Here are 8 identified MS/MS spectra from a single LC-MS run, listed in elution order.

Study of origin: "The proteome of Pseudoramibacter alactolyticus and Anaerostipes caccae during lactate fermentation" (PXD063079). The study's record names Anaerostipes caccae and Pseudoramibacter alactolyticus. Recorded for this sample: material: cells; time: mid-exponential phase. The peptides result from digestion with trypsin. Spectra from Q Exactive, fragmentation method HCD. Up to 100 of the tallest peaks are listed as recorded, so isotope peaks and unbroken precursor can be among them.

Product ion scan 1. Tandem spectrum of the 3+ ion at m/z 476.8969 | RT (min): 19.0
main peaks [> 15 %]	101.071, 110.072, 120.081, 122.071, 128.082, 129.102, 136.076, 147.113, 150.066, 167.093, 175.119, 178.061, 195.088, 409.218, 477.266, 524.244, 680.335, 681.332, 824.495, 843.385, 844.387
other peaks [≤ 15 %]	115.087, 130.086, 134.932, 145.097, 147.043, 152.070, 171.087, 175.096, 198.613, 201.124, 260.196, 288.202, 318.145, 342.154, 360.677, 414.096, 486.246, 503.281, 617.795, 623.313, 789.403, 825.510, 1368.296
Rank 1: GHFDKYGVDYAR as its M+1 isotope
Reliability: very strong
Elemental formula: C65H90N18O19
Matched intensity: 57%
Backbone bonds with an ion: 9 of 11
Protein's organism: Pseudoramibacter alactolyticus
Order not shown by the fragments: G1-H2, Y10-A11
Peak identities:
110.072,H immonium
120.081,F immonium
136.076,Y immonium
167.093,a(2)
175.119,y(1)
195.088,b(2)
342.154,b(3)
409.218,y(3)
486.246,y(8)^2
524.244,y(4)
623.313,y(5)
680.335,y(6)
681.332,y(6) 13C
843.385,y(7)
844.387,y(7) 13C

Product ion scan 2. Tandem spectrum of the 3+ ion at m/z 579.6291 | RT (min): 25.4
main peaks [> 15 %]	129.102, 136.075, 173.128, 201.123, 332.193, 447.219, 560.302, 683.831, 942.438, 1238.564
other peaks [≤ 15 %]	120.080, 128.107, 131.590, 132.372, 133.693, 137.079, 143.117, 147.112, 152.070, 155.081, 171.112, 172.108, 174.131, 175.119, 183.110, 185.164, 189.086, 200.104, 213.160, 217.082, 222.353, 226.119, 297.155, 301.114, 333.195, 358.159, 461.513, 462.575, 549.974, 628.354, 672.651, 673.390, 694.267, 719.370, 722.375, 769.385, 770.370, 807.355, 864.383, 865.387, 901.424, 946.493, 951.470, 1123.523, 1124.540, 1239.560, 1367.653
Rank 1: TVAVKDGDDYILN[+0.9840]GQK
Reliability: very strong
Elemental formula: C75H121N19O28
Precursor error: +1.5 ppm
Matched intensity: 65%
Backbone bonds with an ion: 11 of 15
Protein's organism: Pseudoramibacter alactolyticus
Order not shown by the fragments: T1-V2, A3-V4, G7-D8, G14-Q15
Peak identities:
129.102,y(1)-18
136.075,Y immonium
137.079,Y immonium 13C
143.117,int(VA-28)
147.112,y(1)
171.112,int(VA)
173.128,a(2)
174.131,a(2) 13C
183.110,b(2)-18
201.123,b(2)
301.114,int(N[+0.9840]GQ)
332.193,y(3)
333.195,y(3) 13C
447.219,y(4)
560.302,y(5)
673.390,y(6)
683.831,y(12)^2
769.385,b(8)-17
901.424,b(9)
951.470,y(8)
1123.523,y(10)
1238.564,y(11)
1239.560,y(11) 13C

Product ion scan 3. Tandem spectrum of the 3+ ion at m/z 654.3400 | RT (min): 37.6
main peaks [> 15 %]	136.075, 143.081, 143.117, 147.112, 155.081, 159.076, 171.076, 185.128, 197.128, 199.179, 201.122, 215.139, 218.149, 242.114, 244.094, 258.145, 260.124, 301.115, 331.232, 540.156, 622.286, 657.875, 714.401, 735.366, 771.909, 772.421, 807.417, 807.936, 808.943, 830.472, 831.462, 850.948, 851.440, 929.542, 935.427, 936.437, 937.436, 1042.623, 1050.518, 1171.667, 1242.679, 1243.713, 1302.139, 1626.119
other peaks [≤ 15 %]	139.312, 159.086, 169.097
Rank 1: SATSADNAAELVIRDDIAK as its M+1 isotope
Reliability: very strong
Elemental formula: C81H138N24O32
Matched intensity: 38%
Backbone bonds with an ion: 11 of 18
Protein's organism: Pseudoramibacter alactolyticus
Order not shown by the fragments: S1-A2, S4-A5, N7-A9, I13-D16
Peak identities:
147.112,y(1)
159.076,b(2)
201.122,y(2)-17
218.149,y(2)
242.114,b(3)-18
260.124,b(3)
301.115,int(ADN)
331.232,y(3)
714.401,y(13)^2
771.909,y(14)^2
830.472,y(7)
850.948,y(16)^2
929.542,y(8)
1042.623,y(9)
1171.667,y(10)

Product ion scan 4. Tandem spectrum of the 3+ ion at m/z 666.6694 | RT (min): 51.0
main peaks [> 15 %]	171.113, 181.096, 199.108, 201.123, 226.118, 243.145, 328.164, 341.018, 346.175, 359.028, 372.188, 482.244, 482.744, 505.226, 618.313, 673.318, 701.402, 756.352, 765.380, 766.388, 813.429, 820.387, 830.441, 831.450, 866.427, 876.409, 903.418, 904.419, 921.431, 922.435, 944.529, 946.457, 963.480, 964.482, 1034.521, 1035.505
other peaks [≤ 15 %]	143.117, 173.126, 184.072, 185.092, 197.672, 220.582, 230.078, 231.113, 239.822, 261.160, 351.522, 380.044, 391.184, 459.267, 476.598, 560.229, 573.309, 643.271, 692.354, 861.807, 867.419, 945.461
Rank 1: NDSKDLFTIPTFLNKED as its M+1 isotope
Reliability: very strong
Elemental formula: C89H137N21O31
Matched intensity: 69%
Backbone bonds with an ion: 11 of 16
Protein's organism: Pseudoramibacter alactolyticus
Order not shown by the fragments: N1-D2, S3-D5, K15-D17
Peak identities:
171.113,int(PT-28)
181.096,int(PT-18)
199.108,int(PT)
230.078,b(2)
243.145,int(NK)
261.160,int(LF)
328.164,int(PTF-18)
346.175,int(PTF)
372.188,int(NKE)
391.184,y(3)
482.244,y(8)^2
482.744,y(8)^2 13C
505.226,y(4)
560.229,b(5)
573.309,int(PTFLN)
618.313,y(5)
673.318,b(6)
701.402,int(PTFLNK)
765.380,y(6)
766.388,y(6) 13C
820.387,b(7)
866.427,y(7)
903.418,b(8)-18
904.419,b(8)-18 13C
921.431,b(8)
922.435,b(8) 13C
945.461,y(8)-18
946.457,y(8)-17
963.480,y(8)
964.482,y(8) 13C
1034.521,b(9)

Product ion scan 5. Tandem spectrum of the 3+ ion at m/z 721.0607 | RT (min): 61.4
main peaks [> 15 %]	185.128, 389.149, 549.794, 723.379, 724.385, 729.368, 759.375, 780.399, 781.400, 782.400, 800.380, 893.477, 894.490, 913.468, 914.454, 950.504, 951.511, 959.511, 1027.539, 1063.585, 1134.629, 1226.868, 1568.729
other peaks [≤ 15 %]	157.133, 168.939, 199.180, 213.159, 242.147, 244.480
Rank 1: IQDQSEVLIAIGIGGSYLGAR as its M+1 isotope
Reliability: strong
Elemental formula: C95H158N26O31
Matched intensity: 73%
Backbone bonds with an ion: 9 of 20
Protein's organism: Pseudoramibacter alactolyticus
Order not shown by the fragments: I1-Q2, D3-V7, G15-R21
Peak identities:
157.133,int(IA-28)
185.128,int(IA)
213.159,int(VL)
242.147,b(2)
723.379,y(7)
724.385,y(7) 13C
780.399,y(8)
781.400,y(8) 13C
782.400,y(8) 13C2
800.380,b(7)
893.477,y(9)
913.468,b(8)
950.504,y(10)
951.511,y(10) 13C
1063.585,y(11)
1134.629,y(12)

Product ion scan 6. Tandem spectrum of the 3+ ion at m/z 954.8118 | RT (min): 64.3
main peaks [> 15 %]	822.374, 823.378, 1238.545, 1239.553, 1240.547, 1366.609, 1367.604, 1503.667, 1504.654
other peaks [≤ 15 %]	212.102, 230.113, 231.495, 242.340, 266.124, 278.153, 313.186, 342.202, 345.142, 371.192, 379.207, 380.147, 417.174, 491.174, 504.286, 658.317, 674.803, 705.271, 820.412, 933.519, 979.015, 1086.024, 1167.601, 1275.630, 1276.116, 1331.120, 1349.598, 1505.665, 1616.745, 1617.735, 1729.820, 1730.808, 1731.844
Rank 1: ALQTDYVDLLLIHQPFGDYYGTYR as its M+1 isotope
Reliability: strong
Elemental formula: C134H193N31O39
Matched intensity: 71%
Backbone bonds with an ion: 7 of 23
Protein's organism: Pseudoramibacter alactolyticus
Order not shown by the fragments: A1-Q3, T4-L10, P15-D18, Y19-R24
Peak identities:
212.102,int(QT-18)
230.113,int(QT)
266.124,int(HQ)
313.186,b(3)
342.202,int(DLL)
345.142,int(QTD)
379.207,int(IHQ)
380.147,int(TDY)
417.174,int(PFGD)
674.803,y(11)-18^2
822.374,y(6)
823.378,y(6) 13C
1238.545,y(10)
1239.553,y(10) 13C
1240.547,y(10) 13C2
1349.598,y(11)-17
1366.609,y(11)
1367.604,y(11) 13C
1503.667,y(12)
1616.745,y(13)
1617.735,y(13) 13C
1729.820,y(14)

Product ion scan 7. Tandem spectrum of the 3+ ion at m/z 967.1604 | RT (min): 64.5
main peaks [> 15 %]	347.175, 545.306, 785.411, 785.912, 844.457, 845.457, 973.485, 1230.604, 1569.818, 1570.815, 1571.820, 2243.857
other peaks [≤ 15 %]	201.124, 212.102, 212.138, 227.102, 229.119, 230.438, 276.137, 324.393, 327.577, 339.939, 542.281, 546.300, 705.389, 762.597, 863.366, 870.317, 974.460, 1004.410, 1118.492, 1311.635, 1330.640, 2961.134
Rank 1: M[+15.9949]KAYETMFVLVPELEKEAIDAEVAR as its M+1 isotope
Reliability: strong
Elemental formula: C129H208N30O41S2
Matched intensity: 65%
Backbone bonds with an ion: 7 of 24
Protein's organism: Pseudoramibacter alactolyticus
Order not shown by the fragments: M1-K2, Y4-L10, P12-K16, A18-D20, A21-R25
Peak identities:
212.138,b(2)-64
276.137,b(2)
347.175,b(3)
545.306,y(5)
785.411,y(14)^2
785.912,y(14)^2 13C
844.457,y(8)
845.457,y(8) 13C
973.485,y(9)
1230.604,b(10)
1311.635,b(11)-18
1569.818,y(14)
1570.815,y(14) 13C
1571.820,y(14) 13C2

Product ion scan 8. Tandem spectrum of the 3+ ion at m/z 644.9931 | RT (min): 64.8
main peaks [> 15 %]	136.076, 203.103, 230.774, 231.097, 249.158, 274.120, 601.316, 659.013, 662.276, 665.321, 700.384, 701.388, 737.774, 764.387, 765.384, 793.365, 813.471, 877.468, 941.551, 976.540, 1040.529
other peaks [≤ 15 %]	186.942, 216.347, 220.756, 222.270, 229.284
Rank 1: TEATGYGLVYIVEEM[+15.9949]LK as its M+1 isotope
Reliability: strong
Elemental formula: C87H138N18O29S
Matched intensity: 70%
Backbone bonds with an ion: 6 of 16
Protein's organism: Pseudoramibacter alactolyticus
Order not shown by the fragments: T1-E2, A3-L8, E13-K17
Peak identities:
136.076,Y immonium
203.103,a(2)
231.097,b(2)
601.316,y(5)-64
662.276,b(7)-18
665.321,y(5)
700.384,y(6)-64
701.388,y(6)-64 13C
764.387,y(6)
765.384,y(6) 13C
793.365,b(8)
813.471,y(7)-64
877.468,y(7)
1040.529,y(8)